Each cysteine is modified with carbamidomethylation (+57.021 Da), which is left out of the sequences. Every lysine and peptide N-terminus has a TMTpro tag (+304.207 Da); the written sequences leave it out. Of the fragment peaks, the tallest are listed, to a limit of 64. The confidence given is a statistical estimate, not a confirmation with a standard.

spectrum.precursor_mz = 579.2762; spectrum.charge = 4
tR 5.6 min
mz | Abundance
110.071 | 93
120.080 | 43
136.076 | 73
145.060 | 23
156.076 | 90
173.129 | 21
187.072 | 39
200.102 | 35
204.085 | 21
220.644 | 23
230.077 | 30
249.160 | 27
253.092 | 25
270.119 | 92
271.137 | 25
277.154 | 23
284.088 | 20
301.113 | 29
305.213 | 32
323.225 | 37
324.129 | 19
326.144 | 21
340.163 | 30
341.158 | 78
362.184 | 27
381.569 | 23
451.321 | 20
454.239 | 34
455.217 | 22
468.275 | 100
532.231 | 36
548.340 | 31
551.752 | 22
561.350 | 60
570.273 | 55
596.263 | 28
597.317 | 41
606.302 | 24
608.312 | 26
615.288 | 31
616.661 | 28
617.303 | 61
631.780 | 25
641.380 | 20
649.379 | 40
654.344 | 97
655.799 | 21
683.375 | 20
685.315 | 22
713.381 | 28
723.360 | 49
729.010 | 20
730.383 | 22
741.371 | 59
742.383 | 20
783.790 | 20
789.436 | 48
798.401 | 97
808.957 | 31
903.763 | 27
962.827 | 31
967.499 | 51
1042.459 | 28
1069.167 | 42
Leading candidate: YEGSGEDGGAAAQSLYIANH (99%)
Modified residues: only the fixed ones
Explained intensity: 56%
Cleavages seen: 13 of 19
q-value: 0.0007
From protein: Fructose-bisphosphate aldolase C (ALDOC, P09972)
Protein's organism: Homo sapiens
Measured neutral mass: 2313.076 Da
Peptide ends: one end was not made by the enzyme
Peak labels: 110.07 imm(H); 136.08 imm(Y); 145.06 internal-GS; 156.08 y1; 187.07 internal-EG; 200.10 internal-AQ; 230.08 internal-DGG; 249.16 internal-LY-CO; 253.09 y2-NH3; 270.12 y2; 271.14 internal-AAQ; 277.15 internal-LY; 301.11 internal-DGGA; 305.21 whole tag; 324.13 y3-NH3; 341.16 y3; 454.24 y4; 468.28 b1; 597.32 b2; 608.31 y12++; 617.30 y5; 654.34 b3; 713.38 a4; 723.36 b4-H2O; 730.38 y6; 741.37 b4; 798.40 b5; 1042.46 b7

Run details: Taxon: Homo sapiens. Conditions of this sample: run type: fraction series; material: spinal cord tissue; extract: high-pH reversed-phase peptide fraction; fraction: 43. enzyme=trypsin. Instrument = Orbitrap Astral; fragmentation = HCD.